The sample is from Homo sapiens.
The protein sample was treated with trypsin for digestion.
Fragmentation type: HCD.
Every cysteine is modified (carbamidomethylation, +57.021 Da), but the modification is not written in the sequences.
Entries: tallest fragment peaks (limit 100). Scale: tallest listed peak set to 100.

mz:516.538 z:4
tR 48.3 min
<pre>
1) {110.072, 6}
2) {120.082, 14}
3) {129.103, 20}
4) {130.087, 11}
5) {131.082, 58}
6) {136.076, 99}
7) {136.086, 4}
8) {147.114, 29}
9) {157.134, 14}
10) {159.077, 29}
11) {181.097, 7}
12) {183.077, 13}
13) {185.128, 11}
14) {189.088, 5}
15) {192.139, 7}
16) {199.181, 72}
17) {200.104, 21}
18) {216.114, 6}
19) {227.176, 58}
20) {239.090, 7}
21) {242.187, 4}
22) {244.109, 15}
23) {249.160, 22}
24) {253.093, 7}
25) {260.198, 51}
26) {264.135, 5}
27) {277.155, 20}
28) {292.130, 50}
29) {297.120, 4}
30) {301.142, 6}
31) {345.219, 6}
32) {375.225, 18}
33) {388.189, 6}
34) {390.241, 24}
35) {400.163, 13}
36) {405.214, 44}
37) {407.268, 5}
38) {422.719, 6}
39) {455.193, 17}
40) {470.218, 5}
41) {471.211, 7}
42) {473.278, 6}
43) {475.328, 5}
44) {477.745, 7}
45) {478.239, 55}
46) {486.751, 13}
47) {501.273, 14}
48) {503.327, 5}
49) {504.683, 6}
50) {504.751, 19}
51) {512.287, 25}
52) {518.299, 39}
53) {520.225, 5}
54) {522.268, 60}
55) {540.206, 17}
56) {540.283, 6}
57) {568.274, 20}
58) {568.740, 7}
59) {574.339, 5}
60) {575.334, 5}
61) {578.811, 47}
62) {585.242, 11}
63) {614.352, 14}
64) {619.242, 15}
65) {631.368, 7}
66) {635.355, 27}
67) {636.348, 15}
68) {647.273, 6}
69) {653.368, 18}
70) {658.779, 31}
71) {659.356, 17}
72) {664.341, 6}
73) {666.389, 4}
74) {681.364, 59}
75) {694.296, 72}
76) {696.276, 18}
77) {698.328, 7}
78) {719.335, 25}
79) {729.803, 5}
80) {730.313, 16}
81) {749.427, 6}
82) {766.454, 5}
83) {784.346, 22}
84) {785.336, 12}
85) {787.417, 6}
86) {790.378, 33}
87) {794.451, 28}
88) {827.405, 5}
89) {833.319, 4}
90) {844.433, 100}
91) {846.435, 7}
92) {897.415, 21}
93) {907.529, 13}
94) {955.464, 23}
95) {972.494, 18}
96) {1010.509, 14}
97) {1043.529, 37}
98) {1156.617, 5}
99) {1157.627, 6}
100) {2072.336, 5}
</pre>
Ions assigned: 147.114 y1 | 260.198 y2 | 375.225 y3 | 512.287 y4 | 659.356 y5 | 787.417 y6 | 844.433 y7 | 422.719 y7++ | 972.494 y8 | 486.751 y8++ | 1043.529 y9 | 522.268 y9++ | 1156.617 y10 | 578.811 y10++ | 635.355 y11++ | 227.176 b2 | 390.241 b3 | 518.299 b4 | 681.364 b5 | 794.451 b6 | 907.529 b7 | 129.103 y1-H2O | 130.087 y1-NH3 | 242.187 y2-H2O | 827.405 y7-NH3 | 955.464 y8-NH3 | 477.745 y8-H2O++ | 478.239 y8-NH3++ | 501.273 b4-NH3 | 664.341 b5-NH3 | 199.181 a2 | 653.368 a5 | 766.454 a6 | 157.134 internal-LA-CO | 185.128 internal-LA | 200.104 internal-AQ | 249.160 internal-LY-CO | 253.093 internal-HD | 264.135 internal-YQ-CO | 277.155 internal-LY | 292.130 internal-YQ | 400.163 internal-FHD | 405.214 internal-LYQ | 455.193 internal-YQY | 470.218 internal-GQFH | 503.327 internal-YLLL | 110.072 H immonium | 120.082 F immonium | 136.076 Y immonium | 1157.627 y10 13C
Best match: ILYQYLLLAQGQFHDLK
Match probability: 99%
Alternatives: -
Modifications: none | Monoisotopic mass: 2062.1251 Da | Share of listed intensity explained: 66% | Source protein: Cell growth regulator with RING finger domain protein 1 (CGRRF1, Q99675) | Residues: 210-226 | Protein's organism: Homo sapiens